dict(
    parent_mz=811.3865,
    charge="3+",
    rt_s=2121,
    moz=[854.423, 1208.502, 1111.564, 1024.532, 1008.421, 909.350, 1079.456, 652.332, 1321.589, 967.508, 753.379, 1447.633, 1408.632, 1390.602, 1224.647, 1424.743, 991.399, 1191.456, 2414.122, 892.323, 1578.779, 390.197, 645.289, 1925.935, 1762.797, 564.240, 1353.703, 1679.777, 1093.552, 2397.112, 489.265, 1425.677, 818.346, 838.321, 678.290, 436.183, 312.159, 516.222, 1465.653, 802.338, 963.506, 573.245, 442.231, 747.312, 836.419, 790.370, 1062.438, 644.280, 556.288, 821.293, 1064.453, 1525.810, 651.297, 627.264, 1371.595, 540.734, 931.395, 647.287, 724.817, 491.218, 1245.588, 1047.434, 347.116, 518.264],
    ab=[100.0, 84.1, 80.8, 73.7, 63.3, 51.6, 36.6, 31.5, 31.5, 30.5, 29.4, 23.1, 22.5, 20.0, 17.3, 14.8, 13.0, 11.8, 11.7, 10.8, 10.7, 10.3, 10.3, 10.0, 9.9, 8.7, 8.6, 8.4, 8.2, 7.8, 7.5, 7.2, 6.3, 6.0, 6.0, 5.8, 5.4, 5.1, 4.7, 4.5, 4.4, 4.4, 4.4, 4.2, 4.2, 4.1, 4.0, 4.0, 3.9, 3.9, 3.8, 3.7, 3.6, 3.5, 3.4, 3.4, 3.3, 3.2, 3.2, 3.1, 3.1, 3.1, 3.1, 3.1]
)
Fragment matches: 390.20: y4, 489.27: y5, 652.33: y6, 753.38: y7, 854.42: y8, 967.51: y9, 1024.53: y10, 1111.56: y11, 556.29: y11^2, 1224.65: y12, 1353.70: y13, 1424.74: y14, 436.18: b4, 564.24: b5, 678.29: b6, 838.32: b7, 909.35: b8, 1008.42: b9, 1079.46: b10, 1208.50: b11, 1321.59: b12, 1408.63: b13, 1465.65: b14, 1679.78: b16, 836.42: y8-H2O, 1093.55: y11-H2O, 821.29: b7-NH3, 892.32: b8-NH3, 991.40: b9-NH3, 1062.44: b10-NH3, 1191.46: b11-NH3, 1390.60: b13-H2O, 1447.63: b14-H2O, 1762.80: b17-H2O
Peptide candidates:
* YNSAQNC(+57.02)AVAELSGITTYVADGK (99%)
Formula: C103H162N28O38S
Theoretical neutral mass: 2431.1326 Da
Error: +2.1 ppm
Bond coverage: 16 of 22
Stretches of unproven order: Y1-A4, A20-K23

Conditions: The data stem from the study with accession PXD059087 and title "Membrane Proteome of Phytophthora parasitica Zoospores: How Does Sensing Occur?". Sample: Phytophthora nicotianae. Sample conditions: material: zoospore cell body membrane fraction; time: zoospore stage; medium: V8 liquid medium, then 2% water agar for 7 days, zoospores released in water; extract: membrane-enriched (Mem-PER), SDS-PAGE gel band in-gel tryptic digest. The digest was prepared with trypsin. Analysis was carried out on timsTOF Pro.